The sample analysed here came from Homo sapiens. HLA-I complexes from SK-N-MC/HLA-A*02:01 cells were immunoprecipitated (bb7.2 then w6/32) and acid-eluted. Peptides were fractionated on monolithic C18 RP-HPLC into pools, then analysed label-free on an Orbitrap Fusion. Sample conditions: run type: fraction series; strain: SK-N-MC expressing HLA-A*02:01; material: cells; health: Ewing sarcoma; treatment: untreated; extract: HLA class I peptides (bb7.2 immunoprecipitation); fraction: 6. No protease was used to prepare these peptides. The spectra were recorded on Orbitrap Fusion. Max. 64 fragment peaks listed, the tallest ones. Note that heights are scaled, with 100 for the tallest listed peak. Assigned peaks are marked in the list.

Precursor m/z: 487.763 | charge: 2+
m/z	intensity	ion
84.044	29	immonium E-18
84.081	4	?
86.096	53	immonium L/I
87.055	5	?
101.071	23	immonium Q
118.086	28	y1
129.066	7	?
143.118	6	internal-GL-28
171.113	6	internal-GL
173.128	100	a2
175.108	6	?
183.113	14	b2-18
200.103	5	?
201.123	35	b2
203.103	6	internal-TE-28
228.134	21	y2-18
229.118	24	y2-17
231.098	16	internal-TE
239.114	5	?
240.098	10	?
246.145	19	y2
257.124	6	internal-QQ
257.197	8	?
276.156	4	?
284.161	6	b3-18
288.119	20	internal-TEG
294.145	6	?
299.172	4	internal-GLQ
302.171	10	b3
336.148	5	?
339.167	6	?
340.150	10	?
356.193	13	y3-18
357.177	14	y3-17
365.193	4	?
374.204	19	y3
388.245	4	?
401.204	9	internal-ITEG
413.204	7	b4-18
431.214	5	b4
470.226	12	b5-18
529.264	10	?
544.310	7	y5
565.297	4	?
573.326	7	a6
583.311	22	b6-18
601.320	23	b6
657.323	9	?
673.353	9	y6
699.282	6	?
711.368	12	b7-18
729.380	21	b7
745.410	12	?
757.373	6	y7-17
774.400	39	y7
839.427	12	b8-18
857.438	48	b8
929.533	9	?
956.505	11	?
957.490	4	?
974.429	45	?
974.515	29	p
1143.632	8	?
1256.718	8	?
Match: SITEGLQQV
Chance of being right: 99%
Other possibilities: none in contention
Mods: none
Elemental formula: C41H71N11O16
Explained intensity: 78%
Backbone bonds with an ion: 6 of 8
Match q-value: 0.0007
Protein match: 3-ketodihydrosphingosine reductase (KDSR, Q06136)
Location: 286-294
Measured neutral mass: 973.511 Da
Order taken from the database: S1-I2, G5-L6